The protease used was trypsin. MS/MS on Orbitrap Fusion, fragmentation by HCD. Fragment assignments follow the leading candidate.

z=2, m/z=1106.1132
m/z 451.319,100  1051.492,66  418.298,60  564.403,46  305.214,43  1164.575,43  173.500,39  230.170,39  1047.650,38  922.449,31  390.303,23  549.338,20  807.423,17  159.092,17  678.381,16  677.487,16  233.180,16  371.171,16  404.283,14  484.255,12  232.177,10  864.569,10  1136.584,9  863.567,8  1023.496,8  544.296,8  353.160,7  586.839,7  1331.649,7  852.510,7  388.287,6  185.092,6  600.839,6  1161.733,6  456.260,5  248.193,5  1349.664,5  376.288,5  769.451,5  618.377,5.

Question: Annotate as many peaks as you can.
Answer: 451.319 y_1+ +K(tmtpro); 564.403 y_2+ +I; 677.487 y_3+ +I; 863.567 y_4+ +W; 1047.650 y_6+ +PS; 418.298 b_1+ +(tmtpro)-L; 549.338 b_2+ +M; 678.381 b_3+ +E; 807.423 b_4+ +E; 922.449 b_5+ +D; 1051.492 b_6+ +E; 1164.575 b_7+ +L; 390.303 a_1+; 1023.496 a_6+; 1136.584 a_7+; 185.092 PS internal; 353.160 PSW-H2O internal; 371.171 PSW internal; 484.255 LPSW internal; 159.092 W immonium; 305.214 intact tag

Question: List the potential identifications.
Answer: (tmtpro)-LMEEDELPSWIIK(tmtpro)
Reliability: confident, 99%
Competing matches: -

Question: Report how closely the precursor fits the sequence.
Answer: The computed m/z is 1106.1150; the error is therefore -1.6 ppm.

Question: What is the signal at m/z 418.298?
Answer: The peak at m/z 418.298 is the ion b_1+, which here means the first residue (L), charge 1+.

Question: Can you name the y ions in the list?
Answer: y1, y2, y3, y4 and y6.